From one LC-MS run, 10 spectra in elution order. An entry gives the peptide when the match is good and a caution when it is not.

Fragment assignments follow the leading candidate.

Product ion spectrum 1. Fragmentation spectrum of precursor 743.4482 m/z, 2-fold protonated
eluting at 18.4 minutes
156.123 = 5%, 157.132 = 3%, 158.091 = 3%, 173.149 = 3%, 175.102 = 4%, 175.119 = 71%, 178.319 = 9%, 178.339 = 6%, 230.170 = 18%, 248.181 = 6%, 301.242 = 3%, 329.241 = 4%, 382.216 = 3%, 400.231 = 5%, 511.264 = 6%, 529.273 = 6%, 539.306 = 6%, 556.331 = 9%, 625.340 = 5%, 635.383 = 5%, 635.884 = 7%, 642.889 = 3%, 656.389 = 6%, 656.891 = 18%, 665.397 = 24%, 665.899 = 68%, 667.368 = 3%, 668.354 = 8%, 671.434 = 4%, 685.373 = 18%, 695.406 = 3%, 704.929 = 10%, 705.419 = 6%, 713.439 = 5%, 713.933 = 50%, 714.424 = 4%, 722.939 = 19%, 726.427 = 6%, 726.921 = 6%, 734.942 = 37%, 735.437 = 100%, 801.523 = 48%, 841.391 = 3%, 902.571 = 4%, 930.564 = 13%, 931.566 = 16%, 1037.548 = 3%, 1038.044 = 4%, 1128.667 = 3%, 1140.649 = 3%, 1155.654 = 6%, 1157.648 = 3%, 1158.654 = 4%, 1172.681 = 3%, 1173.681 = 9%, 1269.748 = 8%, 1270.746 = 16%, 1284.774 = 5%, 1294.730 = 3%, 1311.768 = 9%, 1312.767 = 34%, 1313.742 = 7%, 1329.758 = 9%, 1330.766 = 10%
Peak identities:
m/z 175.119: y(1) +R
m/z 556.331: y(4) +PQR
m/z 685.373: y(5) +E
m/z 1157.648: y(7) +K[TMT6plex]D
m/z 329.241: b(1) +[TMT6plex]-V
m/z 801.523: b(3) +K[TMT6plex]D
m/z 930.564: b(4) +E
m/z 1311.768: b(7) +PQR
m/z 656.389: b(7)^2+
m/z 158.091: y(1)-NH3
m/z 539.306: y(4)-NH3
m/z 667.368: y(5)-H2O
m/z 668.354: y(5)-NH3
m/z 301.242: a(1)
m/z 902.571: a(4)
m/z 734.942: prec-NH3^2+
m/z 511.264: int(EPQR)
m/z 230.170: intact tag
Candidate: [TMT6plex]-VK[TMT6plex]DEPQRR 95%
Modifications: a TMT 6/10/11-plex tag on the N-terminus and a TMT 6/10/11-plex tag on K2
Monoisotopic mass: 1484.8829 Da

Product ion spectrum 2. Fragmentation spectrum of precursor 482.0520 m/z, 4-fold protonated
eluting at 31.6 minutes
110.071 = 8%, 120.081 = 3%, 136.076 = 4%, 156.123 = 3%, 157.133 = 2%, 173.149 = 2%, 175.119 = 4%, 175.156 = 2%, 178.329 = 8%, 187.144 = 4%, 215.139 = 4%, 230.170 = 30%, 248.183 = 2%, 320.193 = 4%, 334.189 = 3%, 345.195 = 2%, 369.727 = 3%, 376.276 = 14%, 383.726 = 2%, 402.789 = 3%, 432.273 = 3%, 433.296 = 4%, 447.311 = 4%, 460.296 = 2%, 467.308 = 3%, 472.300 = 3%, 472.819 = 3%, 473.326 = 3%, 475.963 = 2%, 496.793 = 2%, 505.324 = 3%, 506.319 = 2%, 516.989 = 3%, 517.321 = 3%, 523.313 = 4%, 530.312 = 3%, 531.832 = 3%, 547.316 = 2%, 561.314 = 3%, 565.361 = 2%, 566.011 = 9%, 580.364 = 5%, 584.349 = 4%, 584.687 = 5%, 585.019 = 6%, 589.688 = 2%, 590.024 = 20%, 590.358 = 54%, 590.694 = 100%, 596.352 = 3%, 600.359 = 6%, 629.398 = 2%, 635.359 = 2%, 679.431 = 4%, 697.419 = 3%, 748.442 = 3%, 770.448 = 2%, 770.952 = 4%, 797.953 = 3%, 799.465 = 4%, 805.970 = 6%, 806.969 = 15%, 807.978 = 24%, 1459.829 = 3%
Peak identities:
m/z 376.276: y(1) +K[TMT6plex]
m/z 447.311: y(2) +A
m/z 402.789: y(3)^2+ +K[TMT6plex]
m/z 467.308: y(4)^2+ +E
m/z 531.832: y(5)^2+ +E
m/z 596.352: y(6)^2+ +E
m/z 516.989: y(7)^3+ +K[TMT6plex]
m/z 432.273: b(3)^2+ +[TMT6plex]-FK[TMT6plex]E
m/z 496.793: b(4)^2+ +E
m/z 561.314: b(5)^2+ +E
m/z 523.313: y(5)-NH3^2+
m/z 120.081: F immonium
m/z 230.170: intact tag
m/z 517.321: y(7)^3+ isotope
Candidate: [TMT6plex]-FK[TMT6plex]EEEK[TMT6plex]AK[TMT6plex] 90%
Modifications: a TMT 6/10/11-plex tag on the N-terminus, a TMT 6/10/11-plex tag on K2, a TMT 6/10/11-plex tag on K6 and a TMT 6/10/11-plex tag on K8
Monoisotopic mass: 1924.1805 Da
Protein: DnaJ homolog subfamily C member 2 (DNAJC2, Q99543)
Taxon: Homo sapiens

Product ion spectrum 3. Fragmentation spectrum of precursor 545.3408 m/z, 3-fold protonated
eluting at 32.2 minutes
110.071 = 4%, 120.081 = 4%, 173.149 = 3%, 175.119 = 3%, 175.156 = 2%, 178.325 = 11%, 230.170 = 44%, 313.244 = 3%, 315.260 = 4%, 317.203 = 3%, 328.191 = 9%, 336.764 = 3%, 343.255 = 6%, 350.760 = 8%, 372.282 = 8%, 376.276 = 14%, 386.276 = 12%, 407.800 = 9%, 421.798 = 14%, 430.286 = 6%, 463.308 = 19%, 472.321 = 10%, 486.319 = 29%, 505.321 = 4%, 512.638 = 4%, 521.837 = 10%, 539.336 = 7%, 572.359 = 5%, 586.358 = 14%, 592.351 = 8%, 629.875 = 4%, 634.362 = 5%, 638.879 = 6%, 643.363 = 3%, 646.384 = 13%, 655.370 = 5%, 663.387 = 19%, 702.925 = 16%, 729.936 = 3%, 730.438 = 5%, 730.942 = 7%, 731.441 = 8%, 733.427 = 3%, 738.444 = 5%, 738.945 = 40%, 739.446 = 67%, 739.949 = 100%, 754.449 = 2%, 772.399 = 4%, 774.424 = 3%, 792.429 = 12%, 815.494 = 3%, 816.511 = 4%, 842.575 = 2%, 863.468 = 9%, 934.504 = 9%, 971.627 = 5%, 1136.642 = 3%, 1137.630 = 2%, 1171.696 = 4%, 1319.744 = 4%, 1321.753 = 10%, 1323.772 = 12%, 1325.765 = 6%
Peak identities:
m/z 376.276: y(1) +K[TMT6plex]
m/z 463.308: y(2) +S
m/z 592.351: y(3) +E
m/z 663.387: y(4) +A
m/z 792.429: y(5) +E
m/z 863.468: y(6) +A
m/z 934.504: y(7) +A
m/z 646.384: y(8)^2+ +K[TMT6plex]
m/z 343.255: b(1) +[TMT6plex]-L
m/z 350.760: b(2)^2+ +K[TMT6plex]
m/z 386.276: b(3)^2+ +A
m/z 421.798: b(4)^2+ +A
m/z 971.627: b(5) +E
m/z 486.319: b(5)^2+
m/z 521.837: b(6)^2+ +A
m/z 586.358: b(7)^2+ +E
m/z 629.875: b(8)^2+ +S
m/z 774.424: y(5)-H2O
m/z 315.260: a(1)
m/z 539.336: prec-H2O^3+
m/z 230.170: intact tag
Candidate: [TMT6plex]-LK[TMT6plex]AAEAESK[TMT6plex] 99%
Modifications: a TMT 6/10/11-plex tag on the N-terminus, a TMT 6/10/11-plex tag on K2 and a TMT 6/10/11-plex tag on K9
Monoisotopic mass: 1633.0019 Da

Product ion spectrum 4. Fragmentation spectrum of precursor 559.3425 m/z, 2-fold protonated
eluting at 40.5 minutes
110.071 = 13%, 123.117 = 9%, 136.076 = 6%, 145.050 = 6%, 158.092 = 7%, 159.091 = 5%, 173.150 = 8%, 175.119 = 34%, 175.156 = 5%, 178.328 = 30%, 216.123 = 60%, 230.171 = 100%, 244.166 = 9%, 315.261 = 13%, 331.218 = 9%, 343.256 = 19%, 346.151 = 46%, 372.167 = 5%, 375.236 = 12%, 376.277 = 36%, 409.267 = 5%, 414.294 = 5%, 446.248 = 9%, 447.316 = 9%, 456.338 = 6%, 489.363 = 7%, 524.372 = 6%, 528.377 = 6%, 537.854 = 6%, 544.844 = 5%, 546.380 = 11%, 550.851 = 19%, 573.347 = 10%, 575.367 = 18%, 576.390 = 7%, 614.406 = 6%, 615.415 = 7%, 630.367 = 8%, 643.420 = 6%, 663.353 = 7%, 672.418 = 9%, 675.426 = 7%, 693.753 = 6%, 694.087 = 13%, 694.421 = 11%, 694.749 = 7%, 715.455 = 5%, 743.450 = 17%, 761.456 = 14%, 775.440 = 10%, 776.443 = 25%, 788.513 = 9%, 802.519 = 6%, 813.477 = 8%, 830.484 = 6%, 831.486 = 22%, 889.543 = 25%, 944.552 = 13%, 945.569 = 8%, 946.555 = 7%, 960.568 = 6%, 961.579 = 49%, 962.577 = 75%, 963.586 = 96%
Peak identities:
m/z 175.119: y(1) +R
m/z 375.236: y(3) +SI
m/z 775.440: y(7)
m/z 343.256: b(1) +[TMT6plex]-I
m/z 456.338: b(2) +L
m/z 614.406: b(4) +AS
m/z 743.450: b(5) +E
m/z 830.484: b(6) +S
m/z 158.092: y(1)-NH3
m/z 315.261: a(1)
m/z 715.455: a(5)
m/z 230.171: intact tag
Candidate: [TMT6plex]-ILASESIR 85%
Modifications: a TMT 6/10/11-plex tag on the N-terminus
Monoisotopic mass: 1116.6706 Da
Protein: Protein ecdysoneless homolog (ECD, O95905)
Taxon: Homo sapiens

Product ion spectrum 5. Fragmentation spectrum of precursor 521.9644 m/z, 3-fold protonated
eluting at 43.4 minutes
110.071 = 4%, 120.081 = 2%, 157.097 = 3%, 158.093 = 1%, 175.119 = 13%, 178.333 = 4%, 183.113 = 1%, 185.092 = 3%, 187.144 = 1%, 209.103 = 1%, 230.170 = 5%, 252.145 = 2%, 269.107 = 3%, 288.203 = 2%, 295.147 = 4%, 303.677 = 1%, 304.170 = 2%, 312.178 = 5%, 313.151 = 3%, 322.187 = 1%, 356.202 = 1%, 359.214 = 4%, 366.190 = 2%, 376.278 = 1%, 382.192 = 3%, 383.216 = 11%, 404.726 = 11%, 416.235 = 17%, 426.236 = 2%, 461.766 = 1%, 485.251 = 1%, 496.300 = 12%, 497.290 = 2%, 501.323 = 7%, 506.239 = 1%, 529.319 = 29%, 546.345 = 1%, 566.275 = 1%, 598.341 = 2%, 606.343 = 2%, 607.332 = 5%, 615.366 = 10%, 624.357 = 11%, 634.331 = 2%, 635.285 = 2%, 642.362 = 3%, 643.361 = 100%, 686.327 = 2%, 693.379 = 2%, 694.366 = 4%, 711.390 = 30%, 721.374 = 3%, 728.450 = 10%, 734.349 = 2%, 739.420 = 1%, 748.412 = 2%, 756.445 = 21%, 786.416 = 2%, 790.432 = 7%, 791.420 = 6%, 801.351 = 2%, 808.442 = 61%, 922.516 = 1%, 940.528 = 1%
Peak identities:
m/z 175.119: y(1) +R
m/z 312.178: y(2) +H
m/z 383.216: y(3) +A
m/z 496.300: y(4) +L
m/z 624.357: y(5) +Q
m/z 711.390: y(6) +S
m/z 356.202: y(6)^2+
m/z 808.442: y(7) +P
m/z 404.726: y(7)^2+
m/z 359.214: b(1) +[TMT6plex]-E
m/z 416.235: b(2) +G
m/z 529.319: b(3) +L
m/z 643.361: b(4) +N
m/z 756.445: b(5) +L
m/z 940.528: b(7) +PS
m/z 158.093: y(1)-NH3
m/z 366.190: y(3)-NH3
m/z 607.332: y(5)-NH3
m/z 304.170: y(5)-NH3^2+
m/z 693.379: y(6)-H2O
m/z 694.366: y(6)-NH3
m/z 790.432: y(7)-H2O
m/z 791.420: y(7)-NH3
m/z 739.420: b(5)-NH3
m/z 922.516: b(7)-H2O
m/z 501.323: a(3)
m/z 615.366: a(4)
m/z 728.450: a(5)
m/z 157.097: int(PS-CO)
m/z 185.092: int(PS)
m/z 209.103: int(AH)
m/z 313.151: int(PSQ)
m/z 322.187: int(LAH)
m/z 426.236: int(LPSQ)
m/z 634.331: int(PSQLAH)
m/z 110.071: H immonium
m/z 230.170: intact tag
Candidate: [TMT6plex]-EGLNLPSQLAHR 99%
Modifications: a TMT 6/10/11-plex tag on the N-terminus
Monoisotopic mass: 1562.8732 Da
Protein: Replication factor C subunit 3 (RFC3, P40938)
Taxon: Homo sapiens

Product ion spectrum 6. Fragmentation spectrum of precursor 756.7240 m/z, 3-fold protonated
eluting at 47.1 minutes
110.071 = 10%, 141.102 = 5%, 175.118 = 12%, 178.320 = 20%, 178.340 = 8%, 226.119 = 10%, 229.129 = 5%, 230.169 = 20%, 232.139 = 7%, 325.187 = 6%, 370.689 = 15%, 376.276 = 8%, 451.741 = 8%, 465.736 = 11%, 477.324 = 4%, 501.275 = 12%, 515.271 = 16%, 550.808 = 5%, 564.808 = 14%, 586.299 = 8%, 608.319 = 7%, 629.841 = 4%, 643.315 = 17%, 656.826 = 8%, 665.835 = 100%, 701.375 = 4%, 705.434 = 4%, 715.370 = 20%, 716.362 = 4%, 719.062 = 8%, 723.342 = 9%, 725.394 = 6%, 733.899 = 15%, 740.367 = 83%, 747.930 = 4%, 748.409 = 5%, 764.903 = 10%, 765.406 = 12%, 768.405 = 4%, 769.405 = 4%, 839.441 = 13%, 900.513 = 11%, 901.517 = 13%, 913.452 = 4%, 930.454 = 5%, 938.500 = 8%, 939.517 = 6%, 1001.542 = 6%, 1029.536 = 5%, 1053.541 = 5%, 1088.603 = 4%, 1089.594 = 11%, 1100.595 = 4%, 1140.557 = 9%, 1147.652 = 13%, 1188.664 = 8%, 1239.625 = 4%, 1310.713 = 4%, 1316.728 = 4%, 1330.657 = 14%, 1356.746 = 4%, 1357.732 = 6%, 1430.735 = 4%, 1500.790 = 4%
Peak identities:
m/z 175.118: y(1) +R
m/z 232.139: y(2) +G
m/z 586.299: y(6)
m/z 643.315: y(7) +G
m/z 740.367: y(8) +P
m/z 370.689: y(8)^2+
m/z 839.441: y(9) +V
m/z 938.500: y(10) +V
m/z 1053.541: y(11) +D
m/z 1140.557: y(12) +S
m/z 1239.625: y(13) +V
m/z 930.454: b(7)
m/z 465.736: b(7)^2+
m/z 1029.536: b(8) +V
m/z 515.271: b(8)^2+
m/z 564.808: b(9)^2+ +V
m/z 608.319: b(10)^2+ +S
m/z 1330.657: b(11) +D
m/z 665.835: b(11)^2+
m/z 715.370: b(12)^2+ +V
m/z 764.903: b(13)^2+ +V
m/z 723.342: y(8)-NH3
m/z 913.452: b(7)-NH3
m/z 656.826: b(11)-H2O^2+
m/z 1001.542: a(8)
m/z 226.119: int(GPA)
m/z 230.169: intact tag
m/z 765.406: b(13)^2+ isotope
Candidate: [TMT6plex]-DRPGGSMVVSDVVPGGPAEGR 99%
Modifications: a TMT 6/10/11-plex tag on the N-terminus
Monoisotopic mass: 2267.1531 Da
Protein: Tight junction protein ZO-3 (TJP3, O95049)
Taxon: Homo sapiens

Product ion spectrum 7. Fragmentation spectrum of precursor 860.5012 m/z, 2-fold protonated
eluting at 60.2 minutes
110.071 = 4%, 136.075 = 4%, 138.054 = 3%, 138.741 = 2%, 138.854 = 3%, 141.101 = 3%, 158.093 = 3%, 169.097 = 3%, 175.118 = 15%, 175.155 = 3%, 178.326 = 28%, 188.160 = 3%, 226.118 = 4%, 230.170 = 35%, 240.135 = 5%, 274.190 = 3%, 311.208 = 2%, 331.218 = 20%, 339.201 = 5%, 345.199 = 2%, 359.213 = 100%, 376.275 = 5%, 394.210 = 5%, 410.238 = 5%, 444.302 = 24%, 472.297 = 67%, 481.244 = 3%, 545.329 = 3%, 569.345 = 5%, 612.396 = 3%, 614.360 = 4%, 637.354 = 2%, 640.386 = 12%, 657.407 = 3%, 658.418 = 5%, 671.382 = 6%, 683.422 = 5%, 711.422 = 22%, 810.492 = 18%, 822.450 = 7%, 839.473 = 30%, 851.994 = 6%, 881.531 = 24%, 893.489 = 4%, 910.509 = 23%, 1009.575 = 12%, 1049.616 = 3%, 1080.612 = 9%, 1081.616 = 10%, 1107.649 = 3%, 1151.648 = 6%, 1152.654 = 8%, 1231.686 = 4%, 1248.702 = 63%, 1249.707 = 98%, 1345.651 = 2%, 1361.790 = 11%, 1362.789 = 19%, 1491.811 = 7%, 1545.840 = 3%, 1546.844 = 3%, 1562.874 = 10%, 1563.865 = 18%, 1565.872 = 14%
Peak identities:
m/z 175.118: y(1) +R
m/z 614.360: y(6)
m/z 671.382: y(7) +G
m/z 839.473: y(9) +PA
m/z 910.509: y(10) +A
m/z 1009.575: y(11) +V
m/z 1080.612: y(12) +A
m/z 1151.648: y(13) +A
m/z 1248.702: y(14) +P
m/z 1361.790: y(15) +L
m/z 359.213: b(1) +[TMT6plex]-E
m/z 472.297: b(2) +L
m/z 569.345: b(3) +P
m/z 640.386: b(4) +A
m/z 711.422: b(5) +A
m/z 810.492: b(6) +V
m/z 881.531: b(7) +A
m/z 1049.616: b(9) +PA
m/z 158.093: y(1)-NH3
m/z 822.450: y(9)-NH3
m/z 893.489: y(10)-NH3
m/z 1231.686: y(14)-NH3
m/z 331.218: a(1)
m/z 444.302: a(2)
m/z 851.994: prec-NH3^2+
m/z 141.101: int(PA-CO)
m/z 169.097: int(PA)
m/z 226.118: int(PAG)
m/z 240.135: int(PAA)
m/z 339.201: int(PAAV)
m/z 394.210: int(PAGPA)
m/z 410.238: int(PAAVA)
m/z 230.170: intact tag
m/z 1081.616: y(12) isotope
m/z 1152.654: y(13) isotope
Candidate: [TMT6plex]-ELPAAVAPAGPASLAR 99%
Modifications: a TMT 6/10/11-plex tag on the N-terminus
Monoisotopic mass: 1718.9882 Da
Protein: 6-phosphogluconolactonase (PGLS, O95336)
Taxon: Homo sapiens

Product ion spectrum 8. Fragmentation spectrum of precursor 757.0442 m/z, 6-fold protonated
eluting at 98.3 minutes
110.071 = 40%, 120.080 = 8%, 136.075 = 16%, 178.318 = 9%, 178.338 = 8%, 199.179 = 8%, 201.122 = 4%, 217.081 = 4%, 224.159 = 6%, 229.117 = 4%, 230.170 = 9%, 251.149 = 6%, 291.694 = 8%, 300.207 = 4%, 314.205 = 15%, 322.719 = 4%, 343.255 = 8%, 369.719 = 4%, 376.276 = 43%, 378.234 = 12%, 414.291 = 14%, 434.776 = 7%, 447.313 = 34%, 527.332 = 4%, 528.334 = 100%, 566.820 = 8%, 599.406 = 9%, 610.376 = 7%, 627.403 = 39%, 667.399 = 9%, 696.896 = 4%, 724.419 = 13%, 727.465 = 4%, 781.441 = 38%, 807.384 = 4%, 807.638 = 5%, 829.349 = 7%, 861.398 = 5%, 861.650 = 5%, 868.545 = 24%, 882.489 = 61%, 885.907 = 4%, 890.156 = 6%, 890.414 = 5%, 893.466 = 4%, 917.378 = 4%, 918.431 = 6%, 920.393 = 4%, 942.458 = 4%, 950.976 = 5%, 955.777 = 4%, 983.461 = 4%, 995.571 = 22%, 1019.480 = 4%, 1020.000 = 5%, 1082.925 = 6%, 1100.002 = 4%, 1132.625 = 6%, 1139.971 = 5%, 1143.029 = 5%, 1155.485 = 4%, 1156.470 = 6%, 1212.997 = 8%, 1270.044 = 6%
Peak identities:
m/z 376.276: y(1) +K[TMT6plex]
m/z 447.313: y(2) +A
m/z 224.159: y(2)^2+
m/z 610.376: y(3) +Y
m/z 667.399: y(4) +G
m/z 724.419: y(5) +G
m/z 781.441: y(6) +G
m/z 882.489: y(7) +T
m/z 995.571: y(8) +L
m/z 1132.625: y(9) +H
m/z 566.820: y(9)^2+
m/z 696.896: y(11)^2+ +FL
m/z 893.466: y(14)^2+ +MFD
m/z 950.976: y(15)^2+ +D
m/z 1143.029: y(18)^2+ +SC[Carbamidomethyl]H
m/z 955.777: y(24)^3+
m/z 343.255: b(1) +[TMT6plex]-L
m/z 414.291: b(2) +A
m/z 528.334: b(3) +N
m/z 627.403: b(4) +V
m/z 868.545: b(6) +QL
m/z 942.458: y(15)-NH3^2+
m/z 599.406: a(4)
m/z 201.122: int(IS)
m/z 217.081: int(DT)
m/z 229.117: int(LD)
m/z 251.149: int(LH)
m/z 110.071: H immonium
m/z 120.080: F immonium
m/z 136.075: Y immonium
m/z 230.170: intact tag
Candidate: [TMT6plex]-LANVQLLDTDGGFVHSDGAISC[Carbamidomethyl]HDMFDFLHLTGGGYAK[TMT6plex] 99%
Modifications: a TMT 6/10/11-plex tag on the N-terminus, carbamidomethylation on C22 and a TMT 6/10/11-plex tag on K38
Monoisotopic mass: 4536.2248 Da
Protein: Platelet-activating factor acetylhydrolase IB subunit alpha2 (PAFAH1B2, P68402)
Taxon: Homo sapiens

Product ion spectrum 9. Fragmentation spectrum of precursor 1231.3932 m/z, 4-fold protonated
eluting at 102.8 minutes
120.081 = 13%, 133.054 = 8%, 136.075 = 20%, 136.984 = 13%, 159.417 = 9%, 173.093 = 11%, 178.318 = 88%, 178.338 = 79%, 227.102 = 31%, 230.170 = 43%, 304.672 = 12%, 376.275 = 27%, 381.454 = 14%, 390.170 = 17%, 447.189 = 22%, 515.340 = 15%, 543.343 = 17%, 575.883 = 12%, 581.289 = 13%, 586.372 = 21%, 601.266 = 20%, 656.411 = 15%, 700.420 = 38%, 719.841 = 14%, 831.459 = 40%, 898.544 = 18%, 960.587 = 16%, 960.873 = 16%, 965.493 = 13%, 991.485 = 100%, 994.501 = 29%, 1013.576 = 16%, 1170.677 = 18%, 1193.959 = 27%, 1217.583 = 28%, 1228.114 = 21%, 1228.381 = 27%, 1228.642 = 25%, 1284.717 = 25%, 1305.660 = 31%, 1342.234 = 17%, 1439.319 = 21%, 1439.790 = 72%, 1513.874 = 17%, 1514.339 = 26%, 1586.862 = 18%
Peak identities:
m/z 376.275: y(1) +K[TMT6plex]
m/z 515.340: b(3) +[TMT6plex]-ATI
m/z 586.372: b(4) +A
m/z 700.420: b(5) +N
m/z 831.459: b(6) +M
m/z 991.485: b(7) +C[Carbamidomethyl]
m/z 1217.583: b(9) +PE
m/z 447.189: int(PEYG)
m/z 120.081: F immonium
m/z 136.075: Y immonium
m/z 230.170: intact tag
Candidate: [TMT6plex]-ATIANMC[Carbamidomethyl]PEYGATAAFFPVDEVSITYLVQTGRDEEK[TMT6plex]LK[TMT6plex] 60%

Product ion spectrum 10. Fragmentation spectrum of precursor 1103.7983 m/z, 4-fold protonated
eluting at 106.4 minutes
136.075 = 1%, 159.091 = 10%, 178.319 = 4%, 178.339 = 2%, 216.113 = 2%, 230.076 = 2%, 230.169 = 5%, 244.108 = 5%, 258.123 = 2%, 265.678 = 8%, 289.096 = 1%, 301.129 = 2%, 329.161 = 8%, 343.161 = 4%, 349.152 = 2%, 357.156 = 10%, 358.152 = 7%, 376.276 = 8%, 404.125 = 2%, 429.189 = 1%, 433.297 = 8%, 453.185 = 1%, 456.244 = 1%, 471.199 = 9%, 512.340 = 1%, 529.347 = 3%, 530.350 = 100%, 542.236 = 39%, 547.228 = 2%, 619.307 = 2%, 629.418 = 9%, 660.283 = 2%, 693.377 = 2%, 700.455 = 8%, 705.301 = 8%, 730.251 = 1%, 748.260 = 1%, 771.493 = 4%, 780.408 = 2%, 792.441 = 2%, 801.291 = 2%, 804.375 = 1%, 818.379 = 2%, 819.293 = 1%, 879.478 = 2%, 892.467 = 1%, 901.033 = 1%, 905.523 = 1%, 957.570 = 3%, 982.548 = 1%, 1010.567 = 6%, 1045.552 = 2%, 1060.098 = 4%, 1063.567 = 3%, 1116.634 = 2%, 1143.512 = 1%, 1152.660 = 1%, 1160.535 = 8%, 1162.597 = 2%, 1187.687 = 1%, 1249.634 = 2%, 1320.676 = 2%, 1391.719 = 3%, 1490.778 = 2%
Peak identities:
m/z 376.276: y(1) +K[TMT6plex]
m/z 433.297: y(2) +G
m/z 530.350: y(3) +P
m/z 265.678: y(3)^2+
m/z 629.418: y(4) +V
m/z 700.455: y(5) +A
m/z 771.493: y(6) +A
m/z 957.570: y(7) +W
m/z 1010.567: y(15)^2+
m/z 1060.098: y(16)^2+ +V
m/z 1116.634: y(17)^2+ +I
m/z 1187.687: y(19)^2+ +AA
m/z 357.156: b(3) +[Acetyl]-AGW
m/z 471.199: b(4) +N
m/z 542.236: b(5) +A
m/z 705.301: b(6) +Y
m/z 818.379: b(7) +I
m/z 1160.535: b(10) +DNL
m/z 512.340: y(3)-H2O
m/z 453.185: b(4)-H2O
m/z 1143.512: b(10)-NH3
m/z 329.161: a(3)
m/z 216.113: int(GW-CO)
m/z 230.076: int(DN)
m/z 244.108: int(GW)
m/z 258.123: int(WA)
m/z 289.096: int(C[Carbamidomethyl]Q)
m/z 301.129: int(WN)
m/z 343.161: int(IDN)
m/z 349.152: int(NAY)
m/z 358.152: int(GWN)
m/z 404.125: int(C[Carbamidomethyl]QD)
m/z 429.189: int(GWNA)
m/z 456.244: int(IDNL)
m/z 693.377: int(GYK[TMT6plex]D)
m/z 136.075: Y immonium
m/z 159.091: W immonium
m/z 230.169: intact tag
Candidate: [Acetyl]-AGWNAYIDNLMADGTC[Carbamidomethyl]QDAAIVGYK[TMT6plex]DSPSVWAAVPGK[TMT6plex] 90%
Modifications: acetylation on the N-terminus, carbamidomethylation on C16, a TMT 6/10/11-plex tag on K25 and a TMT 6/10/11-plex tag on K37
Monoisotopic mass: 4411.1659 Da
Protein: Profilin-1 (PFN1, P07737)
Taxon: Homo sapiens

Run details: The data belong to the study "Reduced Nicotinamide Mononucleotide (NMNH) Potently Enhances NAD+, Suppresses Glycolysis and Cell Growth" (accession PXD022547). The material is from Homo sapiens. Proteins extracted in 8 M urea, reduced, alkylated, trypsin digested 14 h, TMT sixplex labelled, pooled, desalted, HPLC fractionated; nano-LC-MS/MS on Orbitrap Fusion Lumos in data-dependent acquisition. Sample details: material: cultured cells. The peptides come from proteins digested with trypsin. Data were collected with HCD fragmentation on Orbitrap Fusion Lumos.